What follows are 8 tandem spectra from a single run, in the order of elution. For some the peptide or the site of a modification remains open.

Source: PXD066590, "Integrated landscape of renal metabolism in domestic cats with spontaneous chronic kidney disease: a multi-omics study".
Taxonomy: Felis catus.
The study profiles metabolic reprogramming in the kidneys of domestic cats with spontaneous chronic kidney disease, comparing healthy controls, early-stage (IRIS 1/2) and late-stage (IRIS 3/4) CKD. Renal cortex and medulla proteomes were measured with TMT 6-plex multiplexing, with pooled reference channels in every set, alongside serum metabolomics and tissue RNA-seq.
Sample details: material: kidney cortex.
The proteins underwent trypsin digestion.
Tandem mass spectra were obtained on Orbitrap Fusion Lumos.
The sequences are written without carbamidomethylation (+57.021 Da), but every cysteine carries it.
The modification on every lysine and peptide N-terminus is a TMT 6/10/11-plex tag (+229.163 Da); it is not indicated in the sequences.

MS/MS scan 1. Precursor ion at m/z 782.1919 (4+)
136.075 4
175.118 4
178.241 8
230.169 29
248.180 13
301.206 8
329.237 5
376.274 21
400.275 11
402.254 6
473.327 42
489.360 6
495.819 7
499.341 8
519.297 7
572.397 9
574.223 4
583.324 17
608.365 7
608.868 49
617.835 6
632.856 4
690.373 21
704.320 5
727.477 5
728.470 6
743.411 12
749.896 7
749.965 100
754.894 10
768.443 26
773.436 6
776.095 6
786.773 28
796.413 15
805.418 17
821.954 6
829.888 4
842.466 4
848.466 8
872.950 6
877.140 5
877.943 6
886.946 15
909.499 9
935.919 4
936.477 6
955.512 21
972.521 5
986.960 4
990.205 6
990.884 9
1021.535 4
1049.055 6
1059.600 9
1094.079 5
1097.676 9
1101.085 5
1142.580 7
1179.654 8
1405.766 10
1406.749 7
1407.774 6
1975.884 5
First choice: VAVGPDPSLVYRPDVDPEAAKDK
Probability correct: 90%
Could also be: none in contention
Share of listed intensity explained: 33%
Observed mass: 3124.738 Da
Order not shown by the fragments: G4-D6, P7-R12, P13-D14, V15-D16, P17-E18, A19-D22
Assigned peaks:
136.075 4 immonium Y
175.118 4 n/a
178.241 8 n/a
230.169 29 whole tag
248.180 13 n/a
301.206 8 n/a
329.237 5 b1
376.274 21 y1
400.275 11 b2
402.254 6 n/a
473.327 42 n/a
489.360 6 n/a
495.819 7 y5 2+
499.341 8 b3
519.297 7 n/a
572.397 9 n/a
574.223 4 n/a
583.324 17 n/a
608.365 7 n/a
608.868 49 y7 2+
617.835 6 n/a
632.856 4 n/a
690.373 21 n/a
704.320 5 n/a
727.477 5 n/a
728.470 6 n/a
743.411 12 n/a
749.896 7 n/a
749.965 100 n/a
754.894 10 n/a
768.443 26 b6
773.436 6 n/a
776.095 6 n/a
786.773 28 y17 3+
796.413 15 n/a
805.418 17 n/a
821.954 6 y11 2+
829.888 4 n/a
842.466 4 n/a
848.466 8 b14 2+
872.950 6 n/a
877.140 5 n/a
877.943 6 n/a
886.946 15 n/a
909.499 9 y21 3+
935.919 4 n/a
936.477 6 n/a
955.512 21 b16 2+
972.521 5 y13-H2O 2+
986.960 4 n/a
990.205 6 n/a
990.884 9 n/a
1021.535 4 n/a
1049.055 6 n/a
1059.600 9 n/a
1094.079 5 n/a
1097.676 9 n/a
1101.085 5 n/a
1142.580 7 n/a
1179.654 8 y17 2+
1405.766 10 n/a
1406.749 7 n/a
1407.774 6 n/a
1975.884 5 n/a

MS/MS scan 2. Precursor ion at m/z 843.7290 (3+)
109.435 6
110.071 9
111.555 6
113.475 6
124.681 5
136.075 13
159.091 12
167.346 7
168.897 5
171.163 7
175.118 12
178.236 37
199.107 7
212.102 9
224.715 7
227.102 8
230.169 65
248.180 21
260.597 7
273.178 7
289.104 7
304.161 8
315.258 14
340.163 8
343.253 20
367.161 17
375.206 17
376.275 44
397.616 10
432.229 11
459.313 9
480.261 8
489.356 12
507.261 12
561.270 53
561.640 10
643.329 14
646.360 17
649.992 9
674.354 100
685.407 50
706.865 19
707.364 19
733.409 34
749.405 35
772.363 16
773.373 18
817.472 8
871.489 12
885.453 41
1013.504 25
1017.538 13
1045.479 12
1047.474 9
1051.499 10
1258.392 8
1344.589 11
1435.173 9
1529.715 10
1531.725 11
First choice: SDELPNQMSM[+15.9949]TDWPEM[+15.9949]K
Probability correct: 45%
Could also be: SDELPNQM[+15.9949]SMTDWPEM[+15.9949]K 40%
Observed mass: 2528.165 Da
Assigned peaks (best match):
109.435 6 n/a
110.071 9 n/a
111.555 6 n/a
113.475 6 n/a
124.681 5 n/a
136.075 13 n/a
159.091 12 immonium W
167.346 7 n/a
168.897 5 n/a
171.163 7 n/a
175.118 12 n/a
178.236 37 n/a
199.107 7 n/a
212.102 9 n/a
224.715 7 n/a
227.102 8 n/a
230.169 65 whole tag
248.180 21 n/a
260.597 7 n/a
273.178 7 n/a
289.104 7 n/a
304.161 8 n/a
315.258 14 n/a
340.163 8 internal-PNQ
343.253 20 n/a
367.161 17 n/a
375.206 17 y4 2+
376.275 44 y1
397.616 10 n/a
432.229 11 b2
459.313 9 y2-CH4SO
480.261 8 n/a
489.356 12 n/a
507.261 12 n/a
561.270 53 b3
561.640 10 n/a
643.329 14 n/a
646.360 17 a4
649.992 9 n/a
674.354 100 b4
685.407 50 y4-CH4SO
706.865 19 n/a
707.364 19 n/a
733.409 34 n/a
749.405 35 y4
772.363 16 n/a
773.373 18 n/a
817.472 8 n/a
871.489 12 y5-CH4SO
885.453 41 b6
1013.504 25 b7
1017.538 13 n/a
1045.479 12 n/a
1047.474 9 n/a
1051.499 10 n/a
1258.392 8 n/a
1344.589 11 n/a
1435.173 9 n/a
1529.715 10 n/a
1531.725 11 n/a

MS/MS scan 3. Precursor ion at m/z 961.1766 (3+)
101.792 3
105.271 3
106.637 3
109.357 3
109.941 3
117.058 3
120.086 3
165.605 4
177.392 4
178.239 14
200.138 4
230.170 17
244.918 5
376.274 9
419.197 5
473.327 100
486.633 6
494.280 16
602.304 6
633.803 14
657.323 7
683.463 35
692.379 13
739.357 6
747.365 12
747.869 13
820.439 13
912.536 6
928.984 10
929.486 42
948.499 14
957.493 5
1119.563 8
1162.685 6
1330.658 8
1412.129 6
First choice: YTPTQQGNM[+15.9949]QVLVTYGGDPIPK
Probability correct: 90%
Could also be: none in contention
Share of listed intensity explained: 56%
Observed mass: 2880.508 Da
Order not shown by the fragments: Y1-T2, P3-T4, G7-N8, M9-Y15, G16-D18, P19-I20
Assigned peaks:
101.792 3 n/a
105.271 3 n/a
106.637 3 n/a
109.357 3 n/a
109.941 3 n/a
117.058 3 n/a
120.086 3 n/a
165.605 4 n/a
177.392 4 n/a
178.239 14 n/a
200.138 4 n/a
230.170 17 whole tag
244.918 5 n/a
376.274 9 y1
419.197 5 n/a
473.327 100 y2
486.633 6 n/a
494.280 16 b2
602.304 6 n/a
633.803 14 n/a
657.323 7 n/a
683.463 35 y4
692.379 13 b4
739.357 6 n/a
747.365 12 n/a
747.869 13 n/a
820.439 13 b5
912.536 6 y7
928.984 10 n/a
929.486 42 n/a
948.499 14 b6
957.493 5 n/a
1119.563 8 b8
1162.685 6 n/a
1330.658 8 b10-CH4SO
1412.129 6 n/a

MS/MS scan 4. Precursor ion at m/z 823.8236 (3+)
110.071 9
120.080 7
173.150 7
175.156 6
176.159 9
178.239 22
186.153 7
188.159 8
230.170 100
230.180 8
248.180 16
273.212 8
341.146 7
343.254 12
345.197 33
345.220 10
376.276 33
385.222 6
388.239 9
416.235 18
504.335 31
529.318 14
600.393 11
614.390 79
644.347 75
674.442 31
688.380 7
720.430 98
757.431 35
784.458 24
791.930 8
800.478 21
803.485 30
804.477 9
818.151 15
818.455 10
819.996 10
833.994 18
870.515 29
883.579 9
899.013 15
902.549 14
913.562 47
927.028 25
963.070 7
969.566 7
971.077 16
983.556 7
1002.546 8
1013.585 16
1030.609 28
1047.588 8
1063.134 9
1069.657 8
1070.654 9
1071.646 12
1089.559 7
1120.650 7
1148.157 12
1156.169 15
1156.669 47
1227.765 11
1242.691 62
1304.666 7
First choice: DAIDLIKPDQVEGIQK
Probability correct: 99%
Could also be: none in contention
Share of listed intensity explained: 73%
Observed mass: 2468.449 Da
Order not shown by the fragments: P8-D9
Assigned peaks:
110.071 9 n/a
120.080 7 n/a
173.150 7 n/a
175.156 6 n/a
176.159 9 n/a
178.239 22 n/a
186.153 7 n/a
188.159 8 n/a
230.170 100 whole tag
230.180 8 n/a
248.180 16 n/a
273.212 8 n/a
341.146 7 internal-PDQ
343.254 12 n/a
345.197 33 b1
345.220 10 n/a
376.276 33 y1
385.222 6 n/a
388.239 9 a2
416.235 18 b2
504.335 31 y2
529.318 14 b3
600.393 11 y3-NH3
614.390 79 b7 2+
644.347 75 b4
674.442 31 y4
688.380 7 n/a
720.430 98 b9 2+
757.431 35 b5
784.458 24 b10 2+
791.930 8 n/a
800.478 21 y10 2+
803.485 30 y5
804.477 9 n/a
818.151 15 precursor-NH3 3+
818.455 10 n/a
819.996 10 n/a
833.994 18 b11 2+
870.515 29 b6
883.579 9 n/a
899.013 15 n/a
902.549 14 y6
913.562 47 y12 2+
927.028 25 b13 2+
963.070 7 n/a
969.566 7 n/a
971.077 16 y13 2+
983.556 7 n/a
1002.546 8 n/a
1013.585 16 y7-NH3
1030.609 28 y7
1047.588 8 b15 2+
1063.134 9 y15 2+
1069.657 8 n/a
1070.654 9 n/a
1071.646 12 n/a
1089.559 7 n/a
1120.650 7 n/a
1148.157 12 n/a
1156.169 15 n/a
1156.669 47 n/a
1227.765 11 b7
1242.691 62 y9
1304.666 7 n/a

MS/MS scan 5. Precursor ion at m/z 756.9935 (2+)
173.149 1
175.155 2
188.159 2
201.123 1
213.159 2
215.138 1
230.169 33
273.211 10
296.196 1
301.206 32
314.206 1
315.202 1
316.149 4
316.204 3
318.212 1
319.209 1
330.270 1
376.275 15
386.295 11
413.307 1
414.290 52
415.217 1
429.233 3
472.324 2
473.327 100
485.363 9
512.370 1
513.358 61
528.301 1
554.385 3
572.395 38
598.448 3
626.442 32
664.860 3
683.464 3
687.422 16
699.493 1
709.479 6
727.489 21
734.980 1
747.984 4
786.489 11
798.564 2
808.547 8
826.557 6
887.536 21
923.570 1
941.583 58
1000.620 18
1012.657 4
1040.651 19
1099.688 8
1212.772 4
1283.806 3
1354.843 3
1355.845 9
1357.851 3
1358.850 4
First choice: ALVITVDVPK
Probability correct: 99%
Could also be: none in contention
Share of listed intensity explained: 93%
Observed mass: 1511.972 Da
Order not shown by the fragments: none
Assigned peaks:
173.149 1 n/a
175.155 2 n/a
188.159 2 n/a
201.123 1 internal-TV
213.159 2 internal-LV
215.138 1 internal-IT
230.169 33 whole tag
273.211 10 a1
296.196 1 internal-VIT-H2O
301.206 32 b1
314.206 1 internal-VIT
315.202 1 n/a
316.149 4 internal-TVD
316.204 3 n/a
318.212 1 n/a
319.209 1 n/a
330.270 1 n/a
376.275 15 y1
386.295 11 a2
413.307 1 n/a
414.290 52 b2
415.217 1 internal-TVDV
429.233 3 internal-ITVD
472.324 2 n/a
473.327 100 y2
485.363 9 a3
512.370 1 n/a
513.358 61 b3
528.301 1 n/a
554.385 3 y3-H2O
572.395 38 y3
598.448 3 a4
626.442 32 b4
664.860 3 n/a
683.464 3 n/a
687.422 16 y4
699.493 1 a5
709.479 6 b5-H2O
727.489 21 b5
734.980 1 n/a
747.984 4 precursor-H2O 2+
786.489 11 y5
798.564 2 a6
808.547 8 b6-H2O
826.557 6 b6
887.536 21 y6
923.570 1 b7-H2O
941.583 58 b7
1000.620 18 y7
1012.657 4 a8
1040.651 19 b8
1099.688 8 y8
1212.772 4 y9
1283.806 3 n/a
1354.843 3 n/a
1355.845 9 n/a
1357.851 3 n/a
1358.850 4 n/a

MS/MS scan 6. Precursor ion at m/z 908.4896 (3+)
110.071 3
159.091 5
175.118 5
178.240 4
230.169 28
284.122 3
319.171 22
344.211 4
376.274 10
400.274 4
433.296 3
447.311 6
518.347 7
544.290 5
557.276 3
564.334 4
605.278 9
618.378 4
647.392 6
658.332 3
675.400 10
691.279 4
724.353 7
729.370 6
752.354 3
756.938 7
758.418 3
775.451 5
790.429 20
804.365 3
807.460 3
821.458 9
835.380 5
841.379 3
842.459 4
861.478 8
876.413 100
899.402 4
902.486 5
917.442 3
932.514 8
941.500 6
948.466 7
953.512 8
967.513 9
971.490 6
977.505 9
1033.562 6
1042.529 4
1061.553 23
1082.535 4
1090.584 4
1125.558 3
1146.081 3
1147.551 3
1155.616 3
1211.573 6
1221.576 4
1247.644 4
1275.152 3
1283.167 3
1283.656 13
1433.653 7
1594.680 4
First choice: NAENAIEALKEYEPEMGK
Probability correct: 99%
Could also be: none in contention
Share of listed intensity explained: 32%
Observed mass: 2722.447 Da
Order not shown by the fragments: A2-E3, Y12-E13, P14-E15
Assigned peaks:
110.071 3 n/a
159.091 5 n/a
175.118 5 n/a
178.240 4 n/a
230.169 28 whole tag
284.122 3 n/a
319.171 22 n/a
344.211 4 b1
376.274 10 y1
400.274 4 n/a
433.296 3 y2
447.311 6 n/a
518.347 7 n/a
544.290 5 b3
557.276 3 n/a
564.334 4 y3
605.278 9 n/a
618.378 4 n/a
647.392 6 n/a
658.332 3 b4
675.400 10 n/a
691.279 4 n/a
724.353 7 n/a
729.370 6 b5
752.354 3 n/a
756.938 7 b10 2+
758.418 3 n/a
775.451 5 n/a
790.429 20 y5
804.365 3 n/a
807.460 3 n/a
821.458 9 b11 2+
835.380 5 n/a
841.379 3 n/a
842.459 4 b6
861.478 8 n/a
876.413 100 n/a
899.402 4 n/a
902.486 5 precursor-H2O 3+
917.442 3 n/a
932.514 8 n/a
941.500 6 y12 2+
948.466 7 n/a
953.512 8 n/a
967.513 9 b13 2+
971.490 6 b7
977.505 9 n/a
1033.562 6 y14 2+
1042.529 4 b8
1061.553 23 n/a
1082.535 4 y7
1090.584 4 y15 2+
1125.558 3 n/a
1146.081 3 b16 2+
1147.551 3 n/a
1155.616 3 b9
1211.573 6 y8
1221.576 4 n/a
1247.644 4 n/a
1275.152 3 n/a
1283.167 3 n/a
1283.656 13 n/a
1433.653 7 n/a
1594.680 4 n/a
Probable co-eluting peptide: MEDFM[+15.9949]LLCPDGSR [z=2] - 175.118 y1, 319.171 y3, 605.278 b3, 691.279 y6, 804.365 y7, 917.442 y8

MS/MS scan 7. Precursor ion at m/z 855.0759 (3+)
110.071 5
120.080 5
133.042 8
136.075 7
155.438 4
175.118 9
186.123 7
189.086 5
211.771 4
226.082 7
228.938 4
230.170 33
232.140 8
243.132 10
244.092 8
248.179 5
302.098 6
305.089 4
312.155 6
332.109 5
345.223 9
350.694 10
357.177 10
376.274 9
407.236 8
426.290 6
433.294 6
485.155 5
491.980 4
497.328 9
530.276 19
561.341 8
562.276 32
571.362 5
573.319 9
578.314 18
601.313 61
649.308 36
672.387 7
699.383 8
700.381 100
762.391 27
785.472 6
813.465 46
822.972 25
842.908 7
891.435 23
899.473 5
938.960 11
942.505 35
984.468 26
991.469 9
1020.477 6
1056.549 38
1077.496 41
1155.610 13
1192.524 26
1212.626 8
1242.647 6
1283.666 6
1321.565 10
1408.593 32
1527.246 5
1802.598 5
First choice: DGQAVLENVSEDGEELSGCLGR
Probability correct: 99%
Could also be: none in contention
Share of listed intensity explained: 73%
Observed mass: 2562.206 Da
Order not shown by the fragments: D1-Q3, G18-C19
Assigned peaks:
110.071 5 n/a
120.080 5 n/a
133.042 8 immonium C(cam)
136.075 7 n/a
155.438 4 n/a
175.118 9 y1
186.123 7 n/a
189.086 5 n/a
211.771 4 n/a
226.082 7 internal-EN-H2O
228.938 4 n/a
230.170 33 whole tag
232.140 8 y2
243.132 10 internal-LE
244.092 8 internal-EN
248.179 5 n/a
302.098 6 internal-EDG
305.089 4 internal-SGC
312.155 6 n/a
332.109 5 internal-SED
345.223 9 y3
350.694 10 n/a
357.177 10 internal-LEN
376.274 9 n/a
407.236 8 n/a
426.290 6 n/a
433.294 6 n/a
485.155 5 n/a
491.980 4 n/a
497.328 9 n/a
530.276 19 b3
561.341 8 n/a
562.276 32 y5
571.362 5 n/a
573.319 9 a4
578.314 18 n/a
601.313 61 b4
649.308 36 y6
672.387 7 a5
699.383 8 n/a
700.381 100 b5
762.391 27 y7
785.472 6 a6
813.465 46 b6
822.972 25 n/a
842.908 7 n/a
891.435 23 y8
899.473 5 n/a
938.960 11 n/a
942.505 35 b7
984.468 26 n/a
991.469 9 n/a
1020.477 6 y9
1056.549 38 b8
1077.496 41 y10
1155.610 13 b9
1192.524 26 y11
1212.626 8 n/a
1242.647 6 b10
1283.666 6 n/a
1321.565 10 y12
1408.593 32 y13
1527.246 5 n/a
1802.598 5 n/a

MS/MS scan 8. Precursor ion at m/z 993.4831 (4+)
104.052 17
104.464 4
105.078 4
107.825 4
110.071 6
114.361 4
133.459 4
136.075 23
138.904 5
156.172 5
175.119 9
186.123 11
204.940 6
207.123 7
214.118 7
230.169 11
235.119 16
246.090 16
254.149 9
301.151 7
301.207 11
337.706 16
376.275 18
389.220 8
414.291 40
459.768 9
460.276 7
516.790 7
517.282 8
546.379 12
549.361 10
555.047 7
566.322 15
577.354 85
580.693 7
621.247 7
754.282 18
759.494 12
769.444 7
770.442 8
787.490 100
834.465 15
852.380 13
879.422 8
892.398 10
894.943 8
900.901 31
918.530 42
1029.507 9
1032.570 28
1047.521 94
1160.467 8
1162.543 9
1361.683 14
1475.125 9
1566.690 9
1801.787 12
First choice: ALYPLMNVDDLYGTLYVPHDGTMDPAGTCTALTR
Probability correct: 90%
Could also be: none in contention
Share of listed intensity explained: 70%
Observed mass: 3969.903 Da
Order not shown by the fragments: P4-L5, V8-D10, L11-V17, D20-M23, P25-T33
Assigned peaks:
104.052 17 immonium M
104.464 4 n/a
105.078 4 n/a
107.825 4 n/a
110.071 6 immonium H
114.361 4 n/a
133.459 4 n/a
136.075 23 immonium Y
138.904 5 n/a
156.172 5 n/a
175.119 9 y1
186.123 11 y3-H2O 2+
204.940 6 n/a
207.123 7 internal-PH-CO
214.118 7 internal-NV
230.169 11 whole tag
235.119 16 internal-PH
246.090 16 internal-MN
254.149 9 n/a
301.151 7 n/a
301.207 11 b1
337.706 16 n/a
376.275 18 n/a
389.220 8 n/a
414.291 40 b2
459.768 9 n/a
460.276 7 n/a
516.790 7 n/a
517.282 8 n/a
546.379 12 n/a
549.361 10 a3
555.047 7 n/a
566.322 15 n/a
577.354 85 b3
580.693 7 n/a
621.247 7 n/a
754.282 18 n/a
759.494 12 a5
769.444 7 n/a
770.442 8 n/a
787.490 100 b5
834.465 15 n/a
852.380 13 y16 2+
879.422 8 n/a
892.398 10 n/a
894.943 8 n/a
900.901 31 y17 2+
918.530 42 b6
1029.507 9 y10-H2O
1032.570 28 b7
1047.521 94 y10
1160.467 8 n/a
1162.543 9 y11
1361.683 14 b10
1475.125 9 n/a
1566.690 9 y15
1801.787 12 n/a